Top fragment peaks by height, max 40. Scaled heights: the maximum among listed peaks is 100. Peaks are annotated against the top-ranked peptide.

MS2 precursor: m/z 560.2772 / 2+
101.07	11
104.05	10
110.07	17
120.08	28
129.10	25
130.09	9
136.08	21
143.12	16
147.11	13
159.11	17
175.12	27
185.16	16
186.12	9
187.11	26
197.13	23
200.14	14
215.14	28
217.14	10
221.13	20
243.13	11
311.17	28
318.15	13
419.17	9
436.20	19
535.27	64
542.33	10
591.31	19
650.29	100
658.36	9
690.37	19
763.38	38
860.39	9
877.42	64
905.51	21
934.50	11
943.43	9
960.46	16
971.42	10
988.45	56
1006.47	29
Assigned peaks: 175.12 y1, 436.20 y3, 535.27 y4, 650.29 y5, 763.38 y6, 877.42 y7, 1006.47 y8, 243.13 b2, 419.17 y3-NH3, 860.39 y7-NH3, 988.45 y8-H2O, 215.14 a2
Candidate peptides:
- IT(+27.99)NLDVC(+57.02)TR | 65%
- (+27.99)-ITNLDVC(+57.02)TR | 20%
Species: Trypanosoma brucei
Neutral mass: 1118.540 Da

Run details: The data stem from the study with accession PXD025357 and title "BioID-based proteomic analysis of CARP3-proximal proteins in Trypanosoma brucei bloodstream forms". Sample from Trypanosoma brucei. Experimental condition: material: cells; time: bloodstream form. For digestion, trypsin was used. MS/MS acquired on Q Exactive. The software merged each recognised isotope cluster into one peak at charge 1.